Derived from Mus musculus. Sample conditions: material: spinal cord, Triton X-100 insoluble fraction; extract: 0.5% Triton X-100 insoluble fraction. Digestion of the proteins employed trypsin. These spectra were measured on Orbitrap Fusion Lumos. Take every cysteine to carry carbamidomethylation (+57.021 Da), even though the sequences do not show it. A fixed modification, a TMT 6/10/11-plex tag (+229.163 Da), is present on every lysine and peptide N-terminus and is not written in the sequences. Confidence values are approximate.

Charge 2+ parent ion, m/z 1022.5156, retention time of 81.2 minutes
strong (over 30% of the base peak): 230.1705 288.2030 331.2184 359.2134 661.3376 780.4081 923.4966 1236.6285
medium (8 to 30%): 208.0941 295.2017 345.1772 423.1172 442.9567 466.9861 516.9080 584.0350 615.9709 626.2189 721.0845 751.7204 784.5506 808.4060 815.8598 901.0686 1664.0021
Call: EQSSFPSEPTPNPELR
Confidence: good
Modifications: only the fixed ones
Molecular formula: C86[13C]4H139N22[15N]O31
Monoisotopic mass: 2043.0112 Da
Error: +2.7 ppm
Share of listed intensity explained: 54%
Bonds covered: 5 of 15
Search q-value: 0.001
Protein: Cdc42 effector protein 1 (Cdc42ep1, Q91W92)
Protein positions: 188-203
Precursor neutral mass: 2043.017 Da
Assignments: 230.17 whole tag, 288.20 y2+, 331.22 a1+, 359.21 b1+, 661.34 b4+, 780.41 a5+, 808.41 b5+, 923.50 y8+, 1236.63 y11+